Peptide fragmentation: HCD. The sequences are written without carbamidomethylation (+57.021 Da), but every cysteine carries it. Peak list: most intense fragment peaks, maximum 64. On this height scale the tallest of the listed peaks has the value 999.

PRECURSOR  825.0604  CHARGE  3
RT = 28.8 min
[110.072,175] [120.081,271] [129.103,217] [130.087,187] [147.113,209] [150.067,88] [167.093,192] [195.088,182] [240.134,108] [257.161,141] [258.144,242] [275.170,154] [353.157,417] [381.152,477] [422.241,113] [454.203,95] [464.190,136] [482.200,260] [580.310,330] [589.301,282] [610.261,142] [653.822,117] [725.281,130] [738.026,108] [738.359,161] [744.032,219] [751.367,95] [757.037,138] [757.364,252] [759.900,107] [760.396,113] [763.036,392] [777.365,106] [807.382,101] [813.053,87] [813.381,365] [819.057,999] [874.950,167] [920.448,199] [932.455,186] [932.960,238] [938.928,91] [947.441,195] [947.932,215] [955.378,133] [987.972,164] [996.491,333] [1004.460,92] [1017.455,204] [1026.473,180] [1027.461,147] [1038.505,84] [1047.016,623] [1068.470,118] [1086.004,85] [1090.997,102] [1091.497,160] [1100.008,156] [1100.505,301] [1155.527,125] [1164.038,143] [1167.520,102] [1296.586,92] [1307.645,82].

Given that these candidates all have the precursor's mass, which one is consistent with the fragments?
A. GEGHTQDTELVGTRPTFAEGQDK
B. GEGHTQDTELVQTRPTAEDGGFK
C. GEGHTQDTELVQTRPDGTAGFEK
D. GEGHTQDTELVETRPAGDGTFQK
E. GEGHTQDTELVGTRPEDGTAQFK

GEGHTQDTELVETRPAGDGTFQK (D). b and y ion matches: 15 for A, 15 for B, 15 for C, 25 for D and 17 for E.

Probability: 99%
Fragment annotation: 110.07 -> immonium H, 120.08 -> immonium F, 129.10 -> y1-H2O, 130.09 -> y1-NH3, 147.11 -> y1, 167.09 -> int(GH-CO), 195.09 -> int(GH), 257.16 -> y2-H2O, 258.14 -> y2-NH3, 275.17 -> y2, 353.16 -> a4, 381.15 -> b4, 422.24 -> y3, 454.20 -> a5, 464.19 -> b5-H2O, 482.20 -> b5, 580.31 -> y5, 589.30 -> y11^2+, 610.26 -> b6, 653.82 -> y12^2+, 725.28 -> b7, 744.03 -> y20^3+, 759.90 -> y14^2+, 760.40 -> y14^2+ isotope, 763.04 -> y21^3+, 777.37 -> b14^2+, 819.06 -> prec-H2O^3+, 874.95 -> y16^2+, 920.45 -> y9, 932.46 -> y17^2+, 932.96 -> y17^2+ isotope, 938.93 -> b18-NH3^2+, 947.44 -> b18^2+, 955.38 -> b9, 987.97 -> y18-NH3^2+, 996.49 -> y18^2+, 1017.46 -> b20-H2O^2+, 1026.47 -> b20^2+, 1038.51 -> y19-NH3^2+, 1047.02 -> y19^2+, 1068.47 -> b10, 1091.00 -> b21-H2O^2+, 1091.50 -> b21-NH3^2+, 1100.01 -> b21^2+, 1100.51 -> b21^2+ isotope, 1155.53 -> b22-NH3^2+, 1164.04 -> b22^2+, 1167.52 -> b11, 1296.59 -> b12